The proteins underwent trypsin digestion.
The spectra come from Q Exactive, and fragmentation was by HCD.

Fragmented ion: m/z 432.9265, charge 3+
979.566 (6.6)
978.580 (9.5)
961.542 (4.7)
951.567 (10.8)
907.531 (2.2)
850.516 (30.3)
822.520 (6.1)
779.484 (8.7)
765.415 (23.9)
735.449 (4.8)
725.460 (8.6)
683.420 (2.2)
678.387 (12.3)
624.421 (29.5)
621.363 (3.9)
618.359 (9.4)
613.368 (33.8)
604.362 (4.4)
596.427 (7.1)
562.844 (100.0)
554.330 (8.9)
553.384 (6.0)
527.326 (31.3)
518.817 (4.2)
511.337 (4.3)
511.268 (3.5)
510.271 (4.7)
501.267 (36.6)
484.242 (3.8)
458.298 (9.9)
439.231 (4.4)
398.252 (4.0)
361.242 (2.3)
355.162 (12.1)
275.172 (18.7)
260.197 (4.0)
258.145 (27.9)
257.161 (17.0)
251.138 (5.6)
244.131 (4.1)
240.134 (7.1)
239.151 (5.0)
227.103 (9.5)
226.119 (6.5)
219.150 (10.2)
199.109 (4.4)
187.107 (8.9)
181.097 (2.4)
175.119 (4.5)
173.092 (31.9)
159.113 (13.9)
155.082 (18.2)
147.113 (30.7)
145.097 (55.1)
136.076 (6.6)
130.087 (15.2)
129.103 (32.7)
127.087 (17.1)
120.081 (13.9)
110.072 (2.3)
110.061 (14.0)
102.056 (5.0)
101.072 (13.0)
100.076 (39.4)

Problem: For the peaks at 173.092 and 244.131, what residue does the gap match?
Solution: That is a gap of 71.039, so it matches alanine (A) (residue mass 71.037).

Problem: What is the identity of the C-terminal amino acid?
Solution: Lysine [K].

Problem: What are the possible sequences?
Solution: ATAGLRLLPEQK
Confidence in the match: 99%
Close rivals: none

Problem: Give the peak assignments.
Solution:
Q immonium 101.072
E immonium 102.056
y1-H2O 129.103
y1-NH3 130.087
a2 145.097
y1 147.113
b2-H2O 155.082
b2 173.092
internal PE-CO 199.109
b3-H2O 226.119
internal PE 227.103
b3 244.131
y4++ 251.138
y2-H2O 257.161
y2-NH3 258.145
y2 275.172
internal PEQ 355.162
internal AGLR 398.252
y4-NH3 484.242
y4 501.267
y9-NH3++ 518.817
y9++ 527.326
y10-NH3++ 554.330
y10++ 562.844
y11-H2O++ 604.362
y11++ 613.368
b7 683.420
b8-NH3 779.484

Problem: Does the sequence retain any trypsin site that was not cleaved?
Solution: 1 missed, following R6.

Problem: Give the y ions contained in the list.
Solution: y1, y2, y4, y9, y10 and y11.

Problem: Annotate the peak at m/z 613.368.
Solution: The ion y11++ accounts for m/z 613.368: the last 11 residues (TAGLRLLPEQK), charge 2+.

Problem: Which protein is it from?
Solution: Ectonucleoside triphosphate diphosphohydrolase 5 (Entpd5, Q9WUZ9), residues 128 to 139.